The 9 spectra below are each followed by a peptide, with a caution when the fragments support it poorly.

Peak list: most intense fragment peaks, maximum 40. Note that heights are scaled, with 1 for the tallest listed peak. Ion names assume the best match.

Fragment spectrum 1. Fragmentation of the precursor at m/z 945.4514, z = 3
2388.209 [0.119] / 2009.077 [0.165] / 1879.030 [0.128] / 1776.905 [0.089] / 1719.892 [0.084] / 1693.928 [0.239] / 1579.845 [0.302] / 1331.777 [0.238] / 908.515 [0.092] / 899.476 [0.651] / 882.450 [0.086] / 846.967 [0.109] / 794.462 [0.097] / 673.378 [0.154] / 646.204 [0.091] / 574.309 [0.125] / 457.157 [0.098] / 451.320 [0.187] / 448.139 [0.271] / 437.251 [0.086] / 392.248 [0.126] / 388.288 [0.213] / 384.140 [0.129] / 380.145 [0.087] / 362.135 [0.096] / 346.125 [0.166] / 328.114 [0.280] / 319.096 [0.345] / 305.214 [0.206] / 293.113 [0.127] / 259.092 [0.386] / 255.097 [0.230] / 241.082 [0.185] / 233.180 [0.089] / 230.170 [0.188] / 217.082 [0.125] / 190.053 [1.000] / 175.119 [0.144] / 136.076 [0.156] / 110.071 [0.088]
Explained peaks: 175.119 y1 +R, 437.251 y3 +VY, 574.309 y4 +H, 673.378 y5 +V, 899.476 y7 +PE, 1331.777 y8 +K[+304.2071], 1579.845 y10 +C[+45.9877]V, 846.967 y11 2+ +L, 1879.030 y13 +SV, 190.053 b1 +[+42.0106]-M[+15.9949], 319.096 b2 +E, 448.139 b3 +E, 882.450 y7-NH3, 255.097 b2-CH4SO, 384.140 b3-CH4SO, 646.204 b5-H2O, 217.082 int(ES), 241.082 int(EE-H2O), 259.092 int(EE), 293.113 int(EY), 328.114 int(EES-H2O), 346.125 int(EES), 362.135 int(SEY-H2O), 380.145 int(SEY), 794.462 int(LC[+45.9877]VK[+304.2071]), 110.071 Imm-H, 136.076 Imm-Y, 305.214 tag ion
Candidates, best first:
- [+42.0106]-M[+15.9949]EESEYESVLC[+45.9877]VK[+304.2071]PEVHVYR (90%)

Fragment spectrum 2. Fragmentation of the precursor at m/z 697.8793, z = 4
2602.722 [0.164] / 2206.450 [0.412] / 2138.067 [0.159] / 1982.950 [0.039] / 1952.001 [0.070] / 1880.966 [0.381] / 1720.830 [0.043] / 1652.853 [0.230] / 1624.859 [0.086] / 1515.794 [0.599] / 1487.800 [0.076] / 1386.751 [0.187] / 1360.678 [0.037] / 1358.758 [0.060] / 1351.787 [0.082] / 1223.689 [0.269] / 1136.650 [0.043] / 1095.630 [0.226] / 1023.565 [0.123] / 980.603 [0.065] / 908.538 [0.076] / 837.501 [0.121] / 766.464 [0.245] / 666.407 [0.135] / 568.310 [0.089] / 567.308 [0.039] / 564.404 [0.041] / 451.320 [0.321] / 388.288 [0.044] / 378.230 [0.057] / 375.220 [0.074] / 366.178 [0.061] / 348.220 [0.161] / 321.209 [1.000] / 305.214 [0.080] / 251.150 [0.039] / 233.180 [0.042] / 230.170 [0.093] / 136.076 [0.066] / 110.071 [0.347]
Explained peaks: 451.320 y1 +K(+304.21), 766.464 y4 +DVT, 837.501 y5 +A, 908.538 y6 +A, 1023.565 y7 +D, 1136.650 y8 +L, 980.603 b3 +(+304.21)-NK(+304.21)E, 1095.630 b4 +D, 1223.689 b5 +Q, 1386.751 b6 +Y, 1515.794 b7 +E, 1652.853 b8 +H, 1880.966 b10 +LD, 1952.001 b11 +A, 2138.067 b13 +AD, 375.220 y4-NH3 2+, 1358.758 a6, 1487.800 a7, 1624.859 a8, 251.150 int(HL), 366.178 int(HLD), 110.071 Imm-H, 136.076 Imm-Y, 305.214 tag ion
Candidates, best first:
- (+304.21)-NK(+304.21)EDQYEHLDAADVTK(+304.21) (99%)
Mods: a TMTpro tag on the N-terminus, a TMTpro tag on K2 and a TMTpro tag on K16
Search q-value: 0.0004

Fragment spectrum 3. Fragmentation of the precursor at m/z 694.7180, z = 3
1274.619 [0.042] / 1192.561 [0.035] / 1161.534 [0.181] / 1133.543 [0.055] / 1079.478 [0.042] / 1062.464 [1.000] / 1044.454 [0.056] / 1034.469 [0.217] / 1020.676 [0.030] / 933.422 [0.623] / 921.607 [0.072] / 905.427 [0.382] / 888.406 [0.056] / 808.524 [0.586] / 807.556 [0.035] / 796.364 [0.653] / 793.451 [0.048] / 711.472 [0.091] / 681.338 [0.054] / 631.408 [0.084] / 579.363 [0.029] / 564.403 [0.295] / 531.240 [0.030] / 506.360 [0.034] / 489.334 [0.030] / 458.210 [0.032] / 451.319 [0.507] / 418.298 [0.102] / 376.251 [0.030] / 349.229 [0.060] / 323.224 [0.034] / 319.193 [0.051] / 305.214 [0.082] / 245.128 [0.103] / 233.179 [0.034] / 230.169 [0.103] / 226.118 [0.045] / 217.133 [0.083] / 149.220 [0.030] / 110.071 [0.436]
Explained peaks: 451.319 y1 +K[+304.2071], 564.403 y2 +I, 711.472 y3 +F, 808.524 y4 +P, 921.607 y5 +L, 1020.676 y6 +V, 418.298 b1 +[+304.2071]-L, 681.338 b3 +C[+45.9877]N, 796.364 b4 +D, 933.422 b5 +H, 1062.464 b6 +E, 1161.534 b7 +V, 1274.619 b8 +L, 458.210 b5-H2O 2+, 1044.454 b6-H2O, 905.427 a5, 1034.469 a6, 1133.543 a7, 217.133 int(PF-CO), 245.128 int(PF), 110.071 Imm-H, 305.214 tag ion
Candidates, best first:
- [+304.2071]-LC[+45.9877]NDHEVLPFIK[+304.2071] (90%)

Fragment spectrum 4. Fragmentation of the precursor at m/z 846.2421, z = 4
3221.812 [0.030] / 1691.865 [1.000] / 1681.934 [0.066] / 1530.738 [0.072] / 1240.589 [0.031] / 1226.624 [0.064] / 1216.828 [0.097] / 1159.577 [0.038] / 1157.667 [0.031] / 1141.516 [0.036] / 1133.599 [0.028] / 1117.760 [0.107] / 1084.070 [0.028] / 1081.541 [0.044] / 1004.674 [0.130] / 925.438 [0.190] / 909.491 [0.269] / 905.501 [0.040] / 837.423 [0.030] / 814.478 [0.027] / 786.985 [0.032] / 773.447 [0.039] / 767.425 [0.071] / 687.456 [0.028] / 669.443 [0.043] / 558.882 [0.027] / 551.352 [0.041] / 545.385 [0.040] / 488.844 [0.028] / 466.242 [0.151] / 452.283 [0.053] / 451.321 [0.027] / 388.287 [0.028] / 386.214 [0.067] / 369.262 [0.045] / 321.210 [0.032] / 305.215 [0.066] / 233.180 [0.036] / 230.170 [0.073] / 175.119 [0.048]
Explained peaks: 175.119 y1 +R, 386.214 y4 +PGG, 909.491 y11, 1081.541 y13 +GD, 1681.934 y16 +PAK(+304.21), 905.501 y18 2+ +GA, 369.262 b1 2+ +(+304.21)-K(+304.21), 1004.674 b4 +GPL, 1117.760 b5 +I, 1216.828 b6 +V, 786.985 b10 2+, 773.447 int(PAK(+304.21)GD), 305.215 tag ion
Candidates, best first:
- (+304.21)-K(+304.21)GPLIVSGPDGAPAK(+304.21)GDGPAGLGAPGGR (90%)
Mods: a TMTpro tag on the N-terminus, a TMTpro tag on K1 and a TMTpro tag on K15
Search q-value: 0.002

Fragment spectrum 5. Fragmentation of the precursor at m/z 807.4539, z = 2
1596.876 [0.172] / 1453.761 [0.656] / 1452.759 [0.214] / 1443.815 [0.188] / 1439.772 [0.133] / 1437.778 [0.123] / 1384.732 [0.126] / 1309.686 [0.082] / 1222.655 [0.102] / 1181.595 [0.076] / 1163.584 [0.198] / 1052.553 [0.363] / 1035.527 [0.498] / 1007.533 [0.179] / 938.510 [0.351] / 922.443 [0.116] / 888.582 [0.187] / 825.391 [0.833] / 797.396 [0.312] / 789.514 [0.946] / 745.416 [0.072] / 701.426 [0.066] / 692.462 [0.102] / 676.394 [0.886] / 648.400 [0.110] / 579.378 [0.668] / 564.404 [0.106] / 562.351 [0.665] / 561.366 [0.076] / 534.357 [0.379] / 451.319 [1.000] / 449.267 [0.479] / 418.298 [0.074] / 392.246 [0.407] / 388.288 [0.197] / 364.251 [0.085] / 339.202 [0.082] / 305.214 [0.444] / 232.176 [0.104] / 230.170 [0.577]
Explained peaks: 451.319 y1 +K[+304.2071], 579.378 y2 +Q, 692.462 y3 +I, 789.514 y4 +P, 938.510 y5 +C[+45.9877], 1052.553 y6 +N, 1222.655 y8 +GI, 392.246 b1 +[+304.2071]-S, 449.267 b2 +G, 562.351 b3 +I, 676.394 b4 +N, 825.391 b5 +C[+45.9877], 922.443 b6 +P, 1035.527 b7 +I, 1163.584 b8 +Q, 561.366 y2-H2O, 364.251 a1, 534.357 a3, 648.400 a4, 797.396 a5, 1007.533 a7, 339.202 int(PIQ), 305.214 tag ion
Candidates, best first:
- [+304.2071]-SGINC[+45.9877]PIQK[+304.2071] (90%)

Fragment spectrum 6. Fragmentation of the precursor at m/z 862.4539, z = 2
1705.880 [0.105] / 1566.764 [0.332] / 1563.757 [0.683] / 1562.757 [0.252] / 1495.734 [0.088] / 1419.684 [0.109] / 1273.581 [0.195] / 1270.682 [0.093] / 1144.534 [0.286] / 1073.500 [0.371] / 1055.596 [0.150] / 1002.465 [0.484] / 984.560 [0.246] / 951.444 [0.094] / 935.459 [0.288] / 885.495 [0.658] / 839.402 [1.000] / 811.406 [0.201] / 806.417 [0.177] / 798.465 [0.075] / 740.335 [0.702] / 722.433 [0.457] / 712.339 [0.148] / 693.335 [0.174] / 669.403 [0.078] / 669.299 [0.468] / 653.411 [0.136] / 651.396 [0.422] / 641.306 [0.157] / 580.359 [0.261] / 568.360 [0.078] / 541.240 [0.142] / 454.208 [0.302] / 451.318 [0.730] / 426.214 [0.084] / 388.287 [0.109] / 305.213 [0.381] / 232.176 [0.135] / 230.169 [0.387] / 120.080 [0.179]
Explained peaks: 451.318 y1 +K[+304.2071], 580.359 y2 +E, 651.396 y3 +A, 722.433 y4 +A, 885.495 y5 +Y, 984.560 y6 +V, 1055.596 y7 +A, 1270.682 y9 +SQ, 454.208 b1 +[+304.2071]-C[+45.9877], 541.240 b2 +S, 669.299 b3 +Q, 740.335 b4 +A, 839.402 b5 +V, 1002.465 b6 +Y, 1073.500 b7 +A, 1144.534 b8 +A, 1273.581 b9 +E, 426.214 a1, 641.306 a3, 712.339 a4, 811.406 a5, 305.213 tag ion
Candidates, best first:
- [+304.2071]-C[+45.9877]SQAVYAAEK[+304.2071] (90%)

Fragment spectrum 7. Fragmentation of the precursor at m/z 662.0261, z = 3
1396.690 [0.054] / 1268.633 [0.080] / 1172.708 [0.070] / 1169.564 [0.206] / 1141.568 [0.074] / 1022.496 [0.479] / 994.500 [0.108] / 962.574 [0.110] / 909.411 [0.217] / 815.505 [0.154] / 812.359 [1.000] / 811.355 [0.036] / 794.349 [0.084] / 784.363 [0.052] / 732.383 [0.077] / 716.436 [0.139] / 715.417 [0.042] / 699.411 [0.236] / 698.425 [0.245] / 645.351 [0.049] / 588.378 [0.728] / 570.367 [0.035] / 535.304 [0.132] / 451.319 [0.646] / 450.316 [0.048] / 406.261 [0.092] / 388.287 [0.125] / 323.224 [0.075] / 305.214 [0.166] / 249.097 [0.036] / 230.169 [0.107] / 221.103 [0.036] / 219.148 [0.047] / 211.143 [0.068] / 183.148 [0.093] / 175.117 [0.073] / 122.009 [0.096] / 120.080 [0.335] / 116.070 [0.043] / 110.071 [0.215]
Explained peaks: 451.319 y1 +K[+304.2071], 588.378 y2 +H, 716.436 y3 +Q, 815.505 y4 +V, 962.574 y5 +F, 1172.708 y7 +PL, 406.261 b1 +[+304.2071]-T, 535.304 b2 +E, 812.359 b4 +QC[+45.9877], 909.411 b5 +P, 1022.496 b6 +L, 1169.564 b7 +F, 1268.633 b8 +V, 1396.690 b9 +Q, 570.367 y2-H2O, 698.425 y3-H2O, 699.411 y3-NH3, 645.351 b3-H2O, 794.349 b4-H2O, 784.363 a4, 994.500 a6, 1141.568 a7, 183.148 int(PL-CO), 211.143 int(PL), 110.071 Imm-H, 120.080 Imm-F, 305.214 tag ion
Candidates, best first:
- [+304.2071]-TEQC[+45.9877]PLFVQHK[+304.2071] (90%)

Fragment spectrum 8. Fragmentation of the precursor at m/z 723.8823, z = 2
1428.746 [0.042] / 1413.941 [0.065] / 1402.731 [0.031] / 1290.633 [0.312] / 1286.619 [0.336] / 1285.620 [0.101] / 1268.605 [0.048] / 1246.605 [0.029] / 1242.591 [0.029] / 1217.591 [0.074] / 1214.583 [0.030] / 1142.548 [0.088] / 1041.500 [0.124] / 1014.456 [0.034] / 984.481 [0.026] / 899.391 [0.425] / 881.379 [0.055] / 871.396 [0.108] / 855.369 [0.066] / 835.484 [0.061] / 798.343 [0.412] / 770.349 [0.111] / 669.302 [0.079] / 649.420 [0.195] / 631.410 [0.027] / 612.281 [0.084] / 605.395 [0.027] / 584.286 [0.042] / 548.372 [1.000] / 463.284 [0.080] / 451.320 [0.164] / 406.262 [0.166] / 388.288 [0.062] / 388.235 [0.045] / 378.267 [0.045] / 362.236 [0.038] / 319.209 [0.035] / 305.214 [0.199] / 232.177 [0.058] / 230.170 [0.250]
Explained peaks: 451.320 y1 +K[+304.2071], 548.372 y2 +P, 649.420 y3 +T, 835.484 y5 +GE, 984.481 y6 +C[+45.9877], 1041.500 y7 +G, 406.262 b1 +[+304.2071]-T, 463.284 b2 +G, 612.281 b3 +C[+45.9877], 669.302 b4 +G, 798.343 b5 +E, 899.391 b6 +T, 631.410 y3-H2O, 881.379 b6-H2O, 378.267 a1, 584.286 a3, 770.349 a5, 871.396 a6, 305.214 tag ion
Candidates, best first:
- [+304.2071]-TGC[+45.9877]GETPK[+304.2071] (90%)

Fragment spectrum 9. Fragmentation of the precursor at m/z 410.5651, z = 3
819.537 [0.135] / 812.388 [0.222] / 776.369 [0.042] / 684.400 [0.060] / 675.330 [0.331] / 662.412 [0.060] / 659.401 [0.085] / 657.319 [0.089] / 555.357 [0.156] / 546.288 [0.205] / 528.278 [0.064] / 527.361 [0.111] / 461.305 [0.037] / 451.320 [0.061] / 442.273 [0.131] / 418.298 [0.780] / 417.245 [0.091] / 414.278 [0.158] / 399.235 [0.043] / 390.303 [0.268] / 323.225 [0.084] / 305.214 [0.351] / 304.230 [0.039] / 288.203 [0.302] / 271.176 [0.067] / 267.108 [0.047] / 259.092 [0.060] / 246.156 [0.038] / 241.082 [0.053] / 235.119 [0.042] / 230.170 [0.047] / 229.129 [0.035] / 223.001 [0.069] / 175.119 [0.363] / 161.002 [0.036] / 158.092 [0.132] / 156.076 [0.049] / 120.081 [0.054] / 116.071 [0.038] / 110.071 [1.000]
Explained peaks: 175.119 y1 +R, 288.203 y2 +L, 417.245 y3 +E, 546.288 y4 +E, 675.330 y5 +E, 812.388 y6 +H, 418.298 b1 +(+304.21)-L, 555.357 b2 +H, 684.400 b3 +E, 158.092 y1-NH3, 271.176 y2-NH3, 399.235 y3-H2O, 528.278 y4-H2O, 657.319 y5-H2O, 390.303 a1, 527.361 a2, 241.082 int(EE-H2O), 259.092 int(EE), 267.108 int(HE), 110.071 Imm-H, 305.214 tag ion
Candidates, best first:
- (+304.21)-LHEEELR (50%)
- (+304.21)-IHEEEIR (50%)
The I/L forms fit the peaks equally well.

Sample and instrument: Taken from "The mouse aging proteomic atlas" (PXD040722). Sample from Mus musculus. Peptides were generated by digestion with trypsin. MS instrument: Orbitrap Fusion Lumos.